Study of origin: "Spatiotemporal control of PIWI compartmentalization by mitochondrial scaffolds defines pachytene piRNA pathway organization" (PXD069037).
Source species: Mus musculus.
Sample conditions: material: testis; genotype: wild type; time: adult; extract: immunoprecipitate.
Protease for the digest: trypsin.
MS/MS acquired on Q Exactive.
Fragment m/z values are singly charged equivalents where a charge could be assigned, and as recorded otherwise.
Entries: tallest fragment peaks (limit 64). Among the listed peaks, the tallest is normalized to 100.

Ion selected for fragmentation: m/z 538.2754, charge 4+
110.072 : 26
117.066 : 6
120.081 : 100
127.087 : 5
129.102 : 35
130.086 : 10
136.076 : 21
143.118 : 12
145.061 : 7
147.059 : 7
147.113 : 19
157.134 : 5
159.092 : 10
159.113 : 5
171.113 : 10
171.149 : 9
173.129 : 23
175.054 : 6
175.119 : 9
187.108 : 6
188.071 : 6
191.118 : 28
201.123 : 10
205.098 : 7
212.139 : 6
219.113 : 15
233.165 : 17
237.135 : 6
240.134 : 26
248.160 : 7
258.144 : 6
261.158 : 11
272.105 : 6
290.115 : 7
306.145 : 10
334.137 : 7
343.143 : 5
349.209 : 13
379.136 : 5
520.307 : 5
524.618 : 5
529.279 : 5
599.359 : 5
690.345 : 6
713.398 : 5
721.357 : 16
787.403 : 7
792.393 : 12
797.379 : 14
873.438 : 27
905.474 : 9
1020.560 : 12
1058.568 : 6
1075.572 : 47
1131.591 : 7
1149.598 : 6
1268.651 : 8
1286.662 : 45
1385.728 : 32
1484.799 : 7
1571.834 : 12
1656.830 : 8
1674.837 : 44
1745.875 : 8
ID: GSLFACSVVHEGLHNHLTTK
Conf.: 99%
Alternative assignments: none in contention
Molecular formula: C94H148N28O28S; Monoisotopic mass: 2149.0739 Da; Share of listed intensity explained: 73%; Backbone bonds with an ion: 14 of 19; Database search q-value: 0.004; Residues whose order the peaks leave open: G1-S2, G12-H14, N15-L17
Labelled peaks: 110.072 (immonium H) | 117.066 (a2) | 120.081 (immonium F) | 129.102 (y1-H2O) | 130.086 (y1-NH3) | 143.118 (internal-GL-CO) | 145.061 (b2) | 147.059 (internal-AC-CO) | 147.113 (y1) | 159.113 (internal-SV-CO) | 171.113 (internal-GL) | 173.129 (internal-SL-CO) | 175.054 (internal-AC) | 187.108 (internal-SV) | 191.118 (internal-FA-CO) | 201.123 (internal-SL) | 219.113 (internal-FA) | 233.165 (internal-LF-CO) | 237.135 (internal-VH) | 240.134 (b3-H2O) | 248.160 (y2) | 258.144 (b3) | 261.158 (internal-LF) | 272.105 (internal-CSV-H2O) | 290.115 (internal-CSV) | 349.209 (y3) | 524.618 (y14^3) | 713.398 (y6) | 873.438 (y16^2) | 1020.560 (y9) | 1131.591 (y10-H2O) | 1149.598 (y10) | 1268.651 (y11-H2O) | 1286.662 (y11) | 1385.728 (y12) | 1484.799 (y13) | 1571.834 (y14) | 1656.830 (y15-H2O) | 1674.837 (y15) | 1745.875 (y16)